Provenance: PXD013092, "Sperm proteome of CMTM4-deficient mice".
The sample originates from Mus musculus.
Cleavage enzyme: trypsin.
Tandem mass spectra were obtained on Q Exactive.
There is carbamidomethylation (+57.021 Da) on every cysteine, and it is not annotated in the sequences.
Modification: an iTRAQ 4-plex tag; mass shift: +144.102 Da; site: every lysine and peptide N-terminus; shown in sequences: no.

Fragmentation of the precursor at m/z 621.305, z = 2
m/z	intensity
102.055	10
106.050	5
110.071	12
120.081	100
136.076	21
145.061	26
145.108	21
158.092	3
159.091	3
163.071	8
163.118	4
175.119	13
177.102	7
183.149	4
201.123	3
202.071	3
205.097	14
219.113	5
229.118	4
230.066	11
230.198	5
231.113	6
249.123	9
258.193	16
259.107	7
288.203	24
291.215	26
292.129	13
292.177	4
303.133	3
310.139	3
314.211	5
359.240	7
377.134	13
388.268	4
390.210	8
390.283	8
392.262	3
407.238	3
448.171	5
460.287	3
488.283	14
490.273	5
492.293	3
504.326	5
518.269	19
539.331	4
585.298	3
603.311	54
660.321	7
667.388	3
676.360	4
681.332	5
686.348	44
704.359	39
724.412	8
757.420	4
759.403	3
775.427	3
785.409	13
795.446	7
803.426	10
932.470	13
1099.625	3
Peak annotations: 106.050 = y1; 163.071 = y2; 310.139 = y3; 258.193 = b1; 359.240 = b2; 488.283 = b3; 603.311 = b4; 704.359 = b5; 803.426 = b6; 932.470 = b7; 145.061 = y2-H2O; 292.129 = y3-H2O; 585.298 = b4-H2O; 686.348 = b5-H2O; 785.409 = b6-H2O; 230.198 = a1; 460.287 = a3; 676.360 = a5; 775.427 = a6; 177.102 = internal FG-CO; 201.123 = internal TV; 205.097 = internal FG; 229.118 = internal VE; 102.055 = immonium E; 120.081 = immonium F; 145.108 = intact tag
ID: ITEDTVEFGS, near certain
Modifications: only the fixed ones | Elemental formula: C51[13C]3H84N11[15N]O21 | Calculated monoisotopic mass: 1240.5945 Da | Bond coverage: 9 of 9 | Protein's organism: Mus musculus | Neutral mass: 1240.595 Da | Residues the ladder does not order: none